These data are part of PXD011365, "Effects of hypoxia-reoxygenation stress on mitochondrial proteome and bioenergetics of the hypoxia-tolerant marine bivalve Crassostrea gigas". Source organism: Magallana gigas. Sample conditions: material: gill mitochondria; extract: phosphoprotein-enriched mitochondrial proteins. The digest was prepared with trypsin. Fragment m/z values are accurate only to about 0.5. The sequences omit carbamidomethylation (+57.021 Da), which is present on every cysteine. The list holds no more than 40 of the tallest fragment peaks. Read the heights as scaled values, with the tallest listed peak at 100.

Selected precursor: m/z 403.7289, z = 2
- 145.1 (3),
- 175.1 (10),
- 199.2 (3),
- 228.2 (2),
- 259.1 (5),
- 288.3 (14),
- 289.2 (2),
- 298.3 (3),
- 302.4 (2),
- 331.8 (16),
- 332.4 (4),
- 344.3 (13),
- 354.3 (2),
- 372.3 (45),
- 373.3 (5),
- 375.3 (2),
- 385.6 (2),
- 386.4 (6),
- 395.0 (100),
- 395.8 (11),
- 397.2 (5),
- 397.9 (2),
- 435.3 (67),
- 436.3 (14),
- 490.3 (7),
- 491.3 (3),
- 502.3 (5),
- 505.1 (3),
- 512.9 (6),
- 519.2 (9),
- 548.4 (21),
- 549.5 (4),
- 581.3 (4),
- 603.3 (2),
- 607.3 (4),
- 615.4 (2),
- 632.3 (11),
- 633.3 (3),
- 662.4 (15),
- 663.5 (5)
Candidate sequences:
- GSNLFIR: 0.99
Mass error: -1.7 ppm
Explained intensity: 84%
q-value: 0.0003
Neutral mass: 805.443 Da
Order taken from the database: G1-S2
Ions assigned:
395.0 → parent-H2O++
435.3 → y3
372.3 → b4
548.4 → y4
331.8 → y5++
662.4 → y5
436.3 → y3 iso1
288.3 → y2
344.3 → a4
632.3 → b6
175.1 → y1
519.2 → b5
259.1 → b3
502.3 → b5-NH3
373.3 → b4 iso1
663.5 → y5 iso1
549.5 → y4 iso1
633.3 → b6 iso1
145.1 → b2
615.4 → b6-NH3
354.3 → b4-H2O